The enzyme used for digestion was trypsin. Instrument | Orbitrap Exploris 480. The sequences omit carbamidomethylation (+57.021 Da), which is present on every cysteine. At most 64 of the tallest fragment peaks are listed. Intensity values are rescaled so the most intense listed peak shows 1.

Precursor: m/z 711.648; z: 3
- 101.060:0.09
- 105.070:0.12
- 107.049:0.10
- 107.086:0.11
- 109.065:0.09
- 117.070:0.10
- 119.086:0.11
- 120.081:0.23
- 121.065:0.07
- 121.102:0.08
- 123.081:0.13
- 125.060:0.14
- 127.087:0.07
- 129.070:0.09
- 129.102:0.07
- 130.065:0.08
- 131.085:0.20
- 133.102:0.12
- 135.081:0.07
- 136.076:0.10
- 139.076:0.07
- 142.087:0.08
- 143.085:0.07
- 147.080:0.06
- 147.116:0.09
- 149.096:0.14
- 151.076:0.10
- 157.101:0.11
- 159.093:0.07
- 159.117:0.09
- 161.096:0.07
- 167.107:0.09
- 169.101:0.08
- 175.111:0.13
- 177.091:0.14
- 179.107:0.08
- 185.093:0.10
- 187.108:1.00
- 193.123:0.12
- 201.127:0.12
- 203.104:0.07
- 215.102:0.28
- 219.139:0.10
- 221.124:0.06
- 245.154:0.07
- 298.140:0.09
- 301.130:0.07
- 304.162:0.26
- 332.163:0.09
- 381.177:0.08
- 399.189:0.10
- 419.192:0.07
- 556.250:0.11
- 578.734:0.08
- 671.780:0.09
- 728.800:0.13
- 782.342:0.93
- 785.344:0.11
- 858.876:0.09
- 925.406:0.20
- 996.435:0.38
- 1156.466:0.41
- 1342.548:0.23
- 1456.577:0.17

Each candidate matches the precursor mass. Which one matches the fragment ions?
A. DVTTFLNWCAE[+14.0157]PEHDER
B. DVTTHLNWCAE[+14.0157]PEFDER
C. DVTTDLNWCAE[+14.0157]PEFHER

A fits best. Matched b and y fragment ions: 15 for A, 4 for B and 3 for C.

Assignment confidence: 90%
Assigned peaks: 120.081 Imm-F, 159.093 Imm-W, 185.093 TT-H2O internal, 187.108 a2, 203.104 TT internal, 215.102 b2, 298.140 b3-H2O, 301.130 NW internal, 304.162 y2, 399.189 b4-H2O, 419.192 y3, 556.250 y4, 578.734 y9^2+, 671.780 y10^2+, 728.800 y11^2+, 782.342 y6, 785.344 y12^2+, 858.876 y13^2+, 925.406 y7, 996.435 y8, 1156.466 y9, 1342.548 y10, 1456.577 y11